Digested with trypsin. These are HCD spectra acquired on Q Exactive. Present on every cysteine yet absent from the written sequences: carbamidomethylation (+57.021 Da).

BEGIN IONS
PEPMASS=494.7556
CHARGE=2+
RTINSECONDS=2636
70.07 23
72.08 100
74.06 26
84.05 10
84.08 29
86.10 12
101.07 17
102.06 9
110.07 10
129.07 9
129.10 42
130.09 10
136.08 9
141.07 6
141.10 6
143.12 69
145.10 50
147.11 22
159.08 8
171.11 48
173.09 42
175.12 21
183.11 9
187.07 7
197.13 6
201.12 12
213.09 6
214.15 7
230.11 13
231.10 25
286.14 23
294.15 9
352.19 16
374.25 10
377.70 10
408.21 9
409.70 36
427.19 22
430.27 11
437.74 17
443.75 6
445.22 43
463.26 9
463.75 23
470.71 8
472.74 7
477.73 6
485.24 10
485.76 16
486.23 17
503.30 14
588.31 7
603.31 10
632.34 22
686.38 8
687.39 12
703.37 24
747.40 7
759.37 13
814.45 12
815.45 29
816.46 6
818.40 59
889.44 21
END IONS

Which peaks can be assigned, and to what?
72.08 (immonium V) | 143.12 (a2) | 818.40 (y7) | 171.11 (b2) | 445.22 (y8++) | 129.10 (y1-H2O) | 409.70 (y7++) | 84.08 (immonium K-NH3) | 703.37 (y6) | 286.14 (b3) | 147.11 (y1) | 632.34 (y5) | 889.44 (y8) | 486.23 (internal EEAR) | 352.19 (y6++) | 503.30 (y4) | 84.05 (immonium E-H2O) | 130.09 (y1-NH3) | 374.25 (y3) | 102.06 (immonium E) | 159.08 (internal AD-CO) | 187.07 (internal AD)

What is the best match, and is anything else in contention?
VADAEEARK (0.99)